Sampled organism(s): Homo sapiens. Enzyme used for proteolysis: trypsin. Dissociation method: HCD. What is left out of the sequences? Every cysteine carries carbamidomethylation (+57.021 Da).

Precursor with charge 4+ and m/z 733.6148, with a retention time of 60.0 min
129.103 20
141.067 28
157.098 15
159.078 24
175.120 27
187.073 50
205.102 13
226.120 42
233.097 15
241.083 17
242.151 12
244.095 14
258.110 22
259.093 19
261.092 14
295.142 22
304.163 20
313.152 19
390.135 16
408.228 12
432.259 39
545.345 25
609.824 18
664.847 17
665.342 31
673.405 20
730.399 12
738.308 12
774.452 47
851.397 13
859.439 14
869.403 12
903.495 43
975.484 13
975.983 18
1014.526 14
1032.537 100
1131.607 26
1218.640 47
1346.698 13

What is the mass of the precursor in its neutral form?
2930.430 Da, i.e. (m/z − 1.00728) × 4.

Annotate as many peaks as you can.
| m/z | ion |
|---|---|
| 159.078 | a(2) |
| 175.120 | y(1) |
| 187.073 | b(2) |
| 205.102 | int TM-28 |
| 226.120 | int PQ |
| 233.097 | int TM |
| 241.083 | int EE-18 |
| 242.151 | int IQ |
| 244.095 | b(3) |
| 258.110 | int GEA |
| 259.093 | int EE |
| 261.092 | int ME |
| 295.142 | int PQS-18 |
| 304.163 | y(2) |
| 313.152 | int PQS |
| 390.135 | int MEE |
| 432.259 | y(3) |
| 545.345 | y(4) |
| 609.824 | y(10)(2+) |
| 664.847 | y(11)-18(2+) |
| 665.342 | y(11)-17(2+) |
| 673.405 | y(5) |
| 730.399 | y(12)(2+) |
| 738.308 | b(8)-18 |
| 774.452 | y(6) |
| 851.397 | b(9)-18 |
| 859.439 | y(14)(2+) |
| 869.403 | b(9) |
| 903.495 | y(7) |
| 975.484 | y(16)(2+) |
| 975.983 | y(16)(2+) 13C |
| 1014.526 | y(8)-18 |
| 1032.537 | y(8) |
| 1131.607 | y(9) |
| 1218.640 | y(10) |
| 1346.698 | y(11) |

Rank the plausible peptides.
  GEGEAPQSLLTMEEIQSVEETQIKER: 99%